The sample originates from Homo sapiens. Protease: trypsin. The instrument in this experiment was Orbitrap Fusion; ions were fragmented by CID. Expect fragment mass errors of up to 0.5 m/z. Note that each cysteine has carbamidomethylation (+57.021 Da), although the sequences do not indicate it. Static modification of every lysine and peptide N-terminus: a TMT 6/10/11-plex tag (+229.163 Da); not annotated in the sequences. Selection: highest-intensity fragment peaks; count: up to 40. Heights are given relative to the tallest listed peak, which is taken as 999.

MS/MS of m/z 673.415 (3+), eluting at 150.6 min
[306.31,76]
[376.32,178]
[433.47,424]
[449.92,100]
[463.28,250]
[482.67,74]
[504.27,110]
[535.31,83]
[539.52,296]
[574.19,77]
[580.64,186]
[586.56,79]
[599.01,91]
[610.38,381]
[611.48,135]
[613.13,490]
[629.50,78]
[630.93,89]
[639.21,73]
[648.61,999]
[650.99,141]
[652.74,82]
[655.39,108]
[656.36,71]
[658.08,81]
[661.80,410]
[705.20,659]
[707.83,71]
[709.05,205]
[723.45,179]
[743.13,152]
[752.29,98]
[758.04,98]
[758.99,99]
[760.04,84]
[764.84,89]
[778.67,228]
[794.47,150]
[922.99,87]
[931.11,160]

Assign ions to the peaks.
376.32 -> y(1) +K; 463.28 -> y(2) +S; 610.38 -> y(3) +F; 723.45 -> y(4) +L; 794.47 -> y(5) +A; 433.47 -> b(3)^2 +KYD; 482.67 -> b(4)^2 +V; 539.52 -> b(5)^2 +L; 613.13 -> b(6)^2 +F; 648.61 -> b(7)^2 +A; 705.20 -> b(8)^2 +L; 778.67 -> b(9)^2 +F; 611.48 -> y(3) M+1

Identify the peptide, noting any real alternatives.
KYDVLFALFSK, probability 0.99

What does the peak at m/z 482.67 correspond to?
m/z 482.67 represents b(4)^2, namely the first 4 residues (KYDV), charge 2+.

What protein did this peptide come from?
Retinoblastoma-associated protein (RB1, P06400), residues 154 to 164.

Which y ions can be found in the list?
y1, y2, y3, y4 and y5.

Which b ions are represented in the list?
b3, b4, b5, b6, b7, b8 and b9.